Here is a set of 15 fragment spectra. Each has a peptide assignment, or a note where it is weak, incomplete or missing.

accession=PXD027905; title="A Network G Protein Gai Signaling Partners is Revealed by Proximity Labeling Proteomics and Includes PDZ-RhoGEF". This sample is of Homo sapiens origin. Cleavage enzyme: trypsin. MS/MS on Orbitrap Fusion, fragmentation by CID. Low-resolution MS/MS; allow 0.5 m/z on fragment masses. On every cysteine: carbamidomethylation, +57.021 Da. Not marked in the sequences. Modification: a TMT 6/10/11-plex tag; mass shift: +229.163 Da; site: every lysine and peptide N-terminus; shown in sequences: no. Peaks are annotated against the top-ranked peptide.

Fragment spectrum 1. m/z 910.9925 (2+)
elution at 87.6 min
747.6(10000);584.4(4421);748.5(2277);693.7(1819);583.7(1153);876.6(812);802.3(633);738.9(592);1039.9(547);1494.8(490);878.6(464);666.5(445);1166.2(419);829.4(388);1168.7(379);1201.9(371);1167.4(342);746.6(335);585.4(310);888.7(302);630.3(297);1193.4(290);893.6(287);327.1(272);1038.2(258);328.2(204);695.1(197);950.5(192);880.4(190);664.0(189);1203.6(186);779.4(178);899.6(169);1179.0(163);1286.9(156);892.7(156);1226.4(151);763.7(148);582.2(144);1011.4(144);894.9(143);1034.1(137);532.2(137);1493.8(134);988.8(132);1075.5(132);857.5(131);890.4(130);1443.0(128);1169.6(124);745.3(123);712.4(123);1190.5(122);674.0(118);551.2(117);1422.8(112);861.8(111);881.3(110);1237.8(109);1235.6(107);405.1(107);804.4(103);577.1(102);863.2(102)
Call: no reliable match

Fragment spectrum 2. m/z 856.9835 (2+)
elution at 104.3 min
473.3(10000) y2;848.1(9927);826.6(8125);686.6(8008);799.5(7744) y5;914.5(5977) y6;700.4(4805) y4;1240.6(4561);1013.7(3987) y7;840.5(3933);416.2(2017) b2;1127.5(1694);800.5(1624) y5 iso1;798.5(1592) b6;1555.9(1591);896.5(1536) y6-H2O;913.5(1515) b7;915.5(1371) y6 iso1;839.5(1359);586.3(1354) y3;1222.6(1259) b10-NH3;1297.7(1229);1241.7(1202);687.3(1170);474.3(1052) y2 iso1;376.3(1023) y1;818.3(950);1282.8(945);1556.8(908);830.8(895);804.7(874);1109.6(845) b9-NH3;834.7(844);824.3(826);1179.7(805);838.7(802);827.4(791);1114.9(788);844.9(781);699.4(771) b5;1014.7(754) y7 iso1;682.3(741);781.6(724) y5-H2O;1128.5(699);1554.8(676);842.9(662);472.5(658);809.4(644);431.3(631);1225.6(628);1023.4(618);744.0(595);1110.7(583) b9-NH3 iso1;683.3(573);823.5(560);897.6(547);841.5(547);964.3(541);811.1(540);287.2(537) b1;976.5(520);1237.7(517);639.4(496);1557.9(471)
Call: GEGPEVDVNLPK at M+1
ID confidence: probable, 90%
Modifications: only the fixed ones
Calculated mass: 1710.9558 Da

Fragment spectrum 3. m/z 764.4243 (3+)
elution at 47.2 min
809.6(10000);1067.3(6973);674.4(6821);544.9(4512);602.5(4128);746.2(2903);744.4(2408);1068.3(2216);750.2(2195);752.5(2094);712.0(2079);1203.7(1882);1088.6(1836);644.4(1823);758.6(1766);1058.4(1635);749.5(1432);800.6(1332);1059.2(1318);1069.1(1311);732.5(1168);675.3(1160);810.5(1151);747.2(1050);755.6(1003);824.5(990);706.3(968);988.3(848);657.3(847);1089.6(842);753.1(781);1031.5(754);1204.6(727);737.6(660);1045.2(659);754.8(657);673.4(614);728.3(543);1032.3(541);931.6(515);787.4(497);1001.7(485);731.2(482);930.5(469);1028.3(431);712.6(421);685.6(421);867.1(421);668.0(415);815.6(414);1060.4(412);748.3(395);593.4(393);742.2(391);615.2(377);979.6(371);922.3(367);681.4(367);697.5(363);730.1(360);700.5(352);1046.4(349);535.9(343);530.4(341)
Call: no reliable match

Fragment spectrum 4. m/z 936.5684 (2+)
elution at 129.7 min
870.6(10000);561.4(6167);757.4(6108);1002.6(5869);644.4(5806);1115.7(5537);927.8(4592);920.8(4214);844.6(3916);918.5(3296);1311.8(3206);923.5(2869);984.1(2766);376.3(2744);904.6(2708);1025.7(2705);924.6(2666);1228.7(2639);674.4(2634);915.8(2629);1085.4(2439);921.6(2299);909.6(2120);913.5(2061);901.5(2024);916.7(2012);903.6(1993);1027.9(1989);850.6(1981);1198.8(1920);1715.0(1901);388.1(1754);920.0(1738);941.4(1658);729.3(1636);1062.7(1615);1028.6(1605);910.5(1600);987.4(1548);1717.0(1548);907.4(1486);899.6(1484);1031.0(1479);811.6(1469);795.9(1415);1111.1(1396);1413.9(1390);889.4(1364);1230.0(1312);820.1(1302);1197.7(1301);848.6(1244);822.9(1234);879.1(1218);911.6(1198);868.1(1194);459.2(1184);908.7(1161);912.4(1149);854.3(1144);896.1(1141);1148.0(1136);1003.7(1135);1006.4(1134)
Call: not identified

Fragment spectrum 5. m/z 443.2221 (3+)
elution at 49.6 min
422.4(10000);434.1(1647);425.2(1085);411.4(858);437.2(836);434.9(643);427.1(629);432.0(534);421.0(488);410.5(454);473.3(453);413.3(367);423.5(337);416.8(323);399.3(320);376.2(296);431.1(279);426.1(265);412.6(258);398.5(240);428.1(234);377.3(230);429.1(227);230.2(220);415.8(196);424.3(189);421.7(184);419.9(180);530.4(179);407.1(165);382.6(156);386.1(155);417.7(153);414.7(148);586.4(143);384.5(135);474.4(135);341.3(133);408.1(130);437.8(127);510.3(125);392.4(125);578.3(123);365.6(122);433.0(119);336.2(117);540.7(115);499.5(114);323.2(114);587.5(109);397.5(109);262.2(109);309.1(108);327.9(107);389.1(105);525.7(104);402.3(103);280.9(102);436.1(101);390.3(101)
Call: no reliable match

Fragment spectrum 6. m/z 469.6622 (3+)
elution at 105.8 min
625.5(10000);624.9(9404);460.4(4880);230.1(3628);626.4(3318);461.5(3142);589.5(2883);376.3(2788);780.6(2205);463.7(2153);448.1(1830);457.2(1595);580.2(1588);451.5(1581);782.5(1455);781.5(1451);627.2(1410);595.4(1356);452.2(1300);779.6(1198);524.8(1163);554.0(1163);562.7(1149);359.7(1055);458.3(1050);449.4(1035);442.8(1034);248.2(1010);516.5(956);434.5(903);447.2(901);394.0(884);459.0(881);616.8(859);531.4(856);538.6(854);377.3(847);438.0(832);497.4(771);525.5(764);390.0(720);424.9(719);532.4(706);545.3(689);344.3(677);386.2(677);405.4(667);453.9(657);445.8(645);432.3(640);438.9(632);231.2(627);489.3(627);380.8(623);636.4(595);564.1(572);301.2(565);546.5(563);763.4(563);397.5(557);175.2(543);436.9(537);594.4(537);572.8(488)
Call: none found

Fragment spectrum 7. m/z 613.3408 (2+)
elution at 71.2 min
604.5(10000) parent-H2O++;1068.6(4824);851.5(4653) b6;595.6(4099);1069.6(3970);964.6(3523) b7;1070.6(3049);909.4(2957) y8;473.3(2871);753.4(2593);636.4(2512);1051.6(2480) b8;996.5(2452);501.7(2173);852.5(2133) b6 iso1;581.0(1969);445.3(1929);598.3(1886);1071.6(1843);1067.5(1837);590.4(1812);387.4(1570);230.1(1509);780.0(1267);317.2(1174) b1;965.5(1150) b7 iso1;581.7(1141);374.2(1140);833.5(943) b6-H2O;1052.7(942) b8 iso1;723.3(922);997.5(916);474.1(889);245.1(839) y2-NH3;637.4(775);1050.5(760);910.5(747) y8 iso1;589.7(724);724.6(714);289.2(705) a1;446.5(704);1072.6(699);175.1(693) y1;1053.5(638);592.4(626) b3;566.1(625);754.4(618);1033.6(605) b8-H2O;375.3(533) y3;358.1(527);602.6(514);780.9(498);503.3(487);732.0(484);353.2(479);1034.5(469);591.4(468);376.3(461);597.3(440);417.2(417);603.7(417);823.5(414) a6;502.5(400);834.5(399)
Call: SFQTSAISR
ID confidence: favoured, 80%
Not ruled out: other [outside chance, 20%]

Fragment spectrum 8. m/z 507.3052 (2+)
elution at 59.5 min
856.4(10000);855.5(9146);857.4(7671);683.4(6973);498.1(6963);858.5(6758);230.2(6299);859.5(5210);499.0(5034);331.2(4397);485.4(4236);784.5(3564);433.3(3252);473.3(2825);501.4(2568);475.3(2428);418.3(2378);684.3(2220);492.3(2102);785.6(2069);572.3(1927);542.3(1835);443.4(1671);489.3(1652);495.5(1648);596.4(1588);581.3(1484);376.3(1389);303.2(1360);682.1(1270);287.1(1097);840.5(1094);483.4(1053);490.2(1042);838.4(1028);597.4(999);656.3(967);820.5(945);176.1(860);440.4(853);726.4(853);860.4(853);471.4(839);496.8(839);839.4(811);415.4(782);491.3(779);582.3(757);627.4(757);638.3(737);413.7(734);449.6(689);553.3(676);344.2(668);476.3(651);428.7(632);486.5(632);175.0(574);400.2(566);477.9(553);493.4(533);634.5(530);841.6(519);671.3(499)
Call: not identified

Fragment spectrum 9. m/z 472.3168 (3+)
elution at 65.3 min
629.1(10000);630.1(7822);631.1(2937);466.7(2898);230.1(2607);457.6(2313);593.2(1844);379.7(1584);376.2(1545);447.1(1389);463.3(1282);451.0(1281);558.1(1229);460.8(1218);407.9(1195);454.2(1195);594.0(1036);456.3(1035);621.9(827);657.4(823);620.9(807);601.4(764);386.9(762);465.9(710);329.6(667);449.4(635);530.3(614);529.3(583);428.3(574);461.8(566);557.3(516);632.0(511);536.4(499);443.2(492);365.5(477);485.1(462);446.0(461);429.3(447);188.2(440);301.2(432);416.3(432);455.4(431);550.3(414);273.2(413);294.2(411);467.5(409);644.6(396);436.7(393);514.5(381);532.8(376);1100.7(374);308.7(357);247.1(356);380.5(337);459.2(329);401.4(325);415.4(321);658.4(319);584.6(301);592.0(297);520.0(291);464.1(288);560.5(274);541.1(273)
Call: no confident match

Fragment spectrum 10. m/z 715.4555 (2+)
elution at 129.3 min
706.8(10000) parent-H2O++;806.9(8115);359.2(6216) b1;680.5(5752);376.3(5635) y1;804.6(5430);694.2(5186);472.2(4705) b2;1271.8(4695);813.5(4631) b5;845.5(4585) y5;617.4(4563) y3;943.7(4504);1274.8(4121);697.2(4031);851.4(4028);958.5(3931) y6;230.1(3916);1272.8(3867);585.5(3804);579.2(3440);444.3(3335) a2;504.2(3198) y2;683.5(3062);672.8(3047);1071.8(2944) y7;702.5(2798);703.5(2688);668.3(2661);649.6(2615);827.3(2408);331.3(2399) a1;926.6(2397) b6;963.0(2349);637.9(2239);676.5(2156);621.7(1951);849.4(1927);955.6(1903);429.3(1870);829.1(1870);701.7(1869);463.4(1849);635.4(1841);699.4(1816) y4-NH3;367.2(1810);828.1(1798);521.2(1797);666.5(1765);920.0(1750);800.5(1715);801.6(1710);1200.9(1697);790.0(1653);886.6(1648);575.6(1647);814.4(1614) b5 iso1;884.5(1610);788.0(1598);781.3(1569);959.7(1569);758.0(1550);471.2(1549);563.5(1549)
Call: EIIEVLQK
ID confidence: favoured, 75%
Not ruled out: other [outside chance, 25%]

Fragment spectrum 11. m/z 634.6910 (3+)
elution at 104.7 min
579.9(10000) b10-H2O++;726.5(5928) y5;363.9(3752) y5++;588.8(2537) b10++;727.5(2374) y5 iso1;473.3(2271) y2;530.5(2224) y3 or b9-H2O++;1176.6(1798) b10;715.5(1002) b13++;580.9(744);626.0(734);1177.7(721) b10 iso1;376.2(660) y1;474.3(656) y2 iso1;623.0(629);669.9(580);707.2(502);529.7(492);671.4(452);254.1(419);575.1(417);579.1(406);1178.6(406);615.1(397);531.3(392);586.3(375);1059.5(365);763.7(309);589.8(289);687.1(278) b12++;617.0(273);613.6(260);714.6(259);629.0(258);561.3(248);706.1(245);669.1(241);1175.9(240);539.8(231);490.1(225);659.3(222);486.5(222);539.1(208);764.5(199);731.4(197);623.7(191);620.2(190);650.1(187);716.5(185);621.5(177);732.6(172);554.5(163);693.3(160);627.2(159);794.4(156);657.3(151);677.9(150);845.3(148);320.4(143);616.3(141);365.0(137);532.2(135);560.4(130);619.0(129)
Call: SAADSISESVPVGPK
ID confidence: probable, 90%
Modifications: only the fixed ones
Calculated mass: 1901.0512 Da

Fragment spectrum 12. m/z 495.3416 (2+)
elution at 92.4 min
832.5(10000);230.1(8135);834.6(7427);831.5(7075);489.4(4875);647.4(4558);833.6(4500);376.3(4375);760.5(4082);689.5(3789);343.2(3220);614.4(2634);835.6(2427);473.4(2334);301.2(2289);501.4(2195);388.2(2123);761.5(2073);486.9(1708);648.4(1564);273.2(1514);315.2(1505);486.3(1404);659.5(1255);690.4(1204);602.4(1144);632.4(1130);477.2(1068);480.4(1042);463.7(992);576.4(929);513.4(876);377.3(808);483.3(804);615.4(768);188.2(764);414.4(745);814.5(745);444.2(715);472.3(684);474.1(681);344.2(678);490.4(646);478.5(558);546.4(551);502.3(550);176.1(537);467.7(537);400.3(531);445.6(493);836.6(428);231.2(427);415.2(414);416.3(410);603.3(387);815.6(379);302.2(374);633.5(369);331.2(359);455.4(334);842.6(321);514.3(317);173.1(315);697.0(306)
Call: none found

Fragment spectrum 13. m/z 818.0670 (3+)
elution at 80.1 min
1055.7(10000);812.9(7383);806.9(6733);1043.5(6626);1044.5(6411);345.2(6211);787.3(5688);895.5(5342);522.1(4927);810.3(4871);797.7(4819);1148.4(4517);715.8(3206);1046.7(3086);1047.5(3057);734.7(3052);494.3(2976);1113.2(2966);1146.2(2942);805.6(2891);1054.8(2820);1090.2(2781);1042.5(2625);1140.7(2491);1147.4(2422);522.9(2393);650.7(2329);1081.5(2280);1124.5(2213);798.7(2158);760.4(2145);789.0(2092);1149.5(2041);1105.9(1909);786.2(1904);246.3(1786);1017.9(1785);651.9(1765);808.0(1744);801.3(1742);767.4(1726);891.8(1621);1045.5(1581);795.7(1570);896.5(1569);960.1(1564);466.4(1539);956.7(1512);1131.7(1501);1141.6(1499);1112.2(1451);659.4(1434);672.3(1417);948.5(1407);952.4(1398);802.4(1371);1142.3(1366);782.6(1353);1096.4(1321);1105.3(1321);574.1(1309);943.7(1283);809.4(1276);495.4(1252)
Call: no confident match

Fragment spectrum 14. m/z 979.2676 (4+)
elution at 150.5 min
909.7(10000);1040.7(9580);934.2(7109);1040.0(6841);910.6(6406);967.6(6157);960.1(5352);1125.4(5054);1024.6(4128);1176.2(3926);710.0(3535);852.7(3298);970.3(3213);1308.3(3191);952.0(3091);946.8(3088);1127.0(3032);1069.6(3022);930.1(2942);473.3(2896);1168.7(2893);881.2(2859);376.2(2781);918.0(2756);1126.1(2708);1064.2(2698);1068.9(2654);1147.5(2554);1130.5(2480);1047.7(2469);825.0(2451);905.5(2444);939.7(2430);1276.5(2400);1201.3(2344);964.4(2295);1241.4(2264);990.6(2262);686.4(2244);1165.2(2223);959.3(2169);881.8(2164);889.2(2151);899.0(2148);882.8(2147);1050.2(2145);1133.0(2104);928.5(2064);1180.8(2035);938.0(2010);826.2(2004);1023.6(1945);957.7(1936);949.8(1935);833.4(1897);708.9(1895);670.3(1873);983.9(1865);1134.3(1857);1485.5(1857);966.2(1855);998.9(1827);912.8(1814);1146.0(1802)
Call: unidentified

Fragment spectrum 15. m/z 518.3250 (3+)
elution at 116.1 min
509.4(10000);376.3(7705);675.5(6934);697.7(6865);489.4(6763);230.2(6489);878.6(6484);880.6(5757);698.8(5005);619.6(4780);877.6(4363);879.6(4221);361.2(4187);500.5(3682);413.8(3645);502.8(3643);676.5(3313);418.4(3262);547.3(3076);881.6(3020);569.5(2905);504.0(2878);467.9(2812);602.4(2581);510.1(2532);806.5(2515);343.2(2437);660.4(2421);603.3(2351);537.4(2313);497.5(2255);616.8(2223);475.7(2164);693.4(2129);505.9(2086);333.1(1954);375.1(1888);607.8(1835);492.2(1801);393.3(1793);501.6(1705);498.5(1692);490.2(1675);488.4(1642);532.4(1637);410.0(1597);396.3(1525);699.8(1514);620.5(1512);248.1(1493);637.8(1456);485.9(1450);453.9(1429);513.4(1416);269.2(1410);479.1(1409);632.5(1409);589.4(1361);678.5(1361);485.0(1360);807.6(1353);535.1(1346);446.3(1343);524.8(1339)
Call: unassigned